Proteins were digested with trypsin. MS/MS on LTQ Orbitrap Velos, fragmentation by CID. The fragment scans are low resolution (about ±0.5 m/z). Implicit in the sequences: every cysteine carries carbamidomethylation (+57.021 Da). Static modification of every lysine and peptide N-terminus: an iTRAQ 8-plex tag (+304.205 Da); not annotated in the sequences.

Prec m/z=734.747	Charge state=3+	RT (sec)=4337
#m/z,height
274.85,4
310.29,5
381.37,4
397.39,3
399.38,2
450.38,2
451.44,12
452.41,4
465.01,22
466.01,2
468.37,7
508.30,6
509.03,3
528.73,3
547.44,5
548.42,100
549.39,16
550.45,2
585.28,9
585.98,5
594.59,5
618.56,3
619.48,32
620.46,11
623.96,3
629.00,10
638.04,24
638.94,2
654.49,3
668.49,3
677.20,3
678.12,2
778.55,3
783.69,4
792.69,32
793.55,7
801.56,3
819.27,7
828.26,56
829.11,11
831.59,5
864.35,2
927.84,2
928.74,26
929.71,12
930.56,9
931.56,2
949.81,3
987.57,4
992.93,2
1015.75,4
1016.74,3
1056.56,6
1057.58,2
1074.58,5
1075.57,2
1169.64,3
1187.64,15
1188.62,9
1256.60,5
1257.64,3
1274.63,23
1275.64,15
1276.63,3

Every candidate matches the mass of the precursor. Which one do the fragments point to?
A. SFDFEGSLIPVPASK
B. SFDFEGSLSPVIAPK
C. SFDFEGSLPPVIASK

B, sequence SFDFEGSLSPVIAPK. Matched b and y ions by option: 9 for A, 17 for B and 9 for C.

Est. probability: 0.99
Interpreted peaks: y2 548.42 | b13^2 828.26 | y3 619.48 | b12^2 792.69 | y6 928.74 | b9^2 638.04 | b9 1274.63 | y6^2 465.01 | y2 isotope 549.39 | b9 isotope 1275.64 | b8 1187.64 | y6 isotope 929.71 | y1 451.44 | y3 isotope 620.46 | b9-H2O^2 629.00 | b8-H2O^2 585.28 | b8 isotope 1188.62 | y7^2 508.30 | b7-H2O 1056.56 | b7 1074.58 | y3^2 310.29 | y5 831.59 | y7 1015.75 | b6 987.57 | y2^2 274.85 | y1 isotope 452.41 | b4 801.56 | y7 isotope 1016.74 | b3 654.49 | b8-H2O 1169.64 | b7 isotope 1075.57 | b7-H2O isotope 1057.58